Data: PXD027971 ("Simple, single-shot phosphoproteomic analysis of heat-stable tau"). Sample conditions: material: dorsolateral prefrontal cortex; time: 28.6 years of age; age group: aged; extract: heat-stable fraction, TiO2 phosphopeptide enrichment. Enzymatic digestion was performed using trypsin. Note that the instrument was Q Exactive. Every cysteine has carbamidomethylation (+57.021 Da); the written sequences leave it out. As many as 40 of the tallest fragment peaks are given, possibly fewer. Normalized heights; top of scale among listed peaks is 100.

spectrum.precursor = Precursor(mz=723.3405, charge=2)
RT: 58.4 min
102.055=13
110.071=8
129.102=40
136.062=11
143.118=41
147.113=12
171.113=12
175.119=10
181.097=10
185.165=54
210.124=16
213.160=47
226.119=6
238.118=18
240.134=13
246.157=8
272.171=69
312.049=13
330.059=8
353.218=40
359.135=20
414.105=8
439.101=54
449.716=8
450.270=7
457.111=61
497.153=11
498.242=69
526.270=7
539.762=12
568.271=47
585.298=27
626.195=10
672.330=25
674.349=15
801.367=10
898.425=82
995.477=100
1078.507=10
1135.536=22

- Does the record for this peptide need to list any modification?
  Yes, it is modified: phosphorylation on T4.

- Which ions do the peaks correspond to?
  175.119 is y1; 272.171 is y2; 585.298 is y5; 672.330 is y6; 801.367 is y7; 898.425 is y8; 449.716 is y8²⁺; 995.477 is y9; 498.242 is y9²⁺; 213.160 is b2; 568.271 is y5-NH3; 1078.507 is y10-H3PO4; 539.762 is y10-H3PO4²⁺; 1135.536 is y11-H3PO4; 353.218 is b4-H3PO4; 450.270 is b5-H3PO4; 185.165 is a2; 674.349 is parent-H3PO4²⁺; 102.055 is imm(E)

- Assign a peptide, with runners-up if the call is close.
  LVGT[Phospho]PPESPSEPR
Certainty: firm

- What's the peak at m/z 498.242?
  What appears at m/z 498.242 is y9²⁺, namely the last 9 residues (PPESPSEPR), charge 2+.

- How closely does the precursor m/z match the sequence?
  A theoretical m/z of 723.3372 puts the error at +4.5 ppm.

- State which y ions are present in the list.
  y1, y2, y5, y6, y7, y8 and y9.

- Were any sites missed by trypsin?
  None were missed.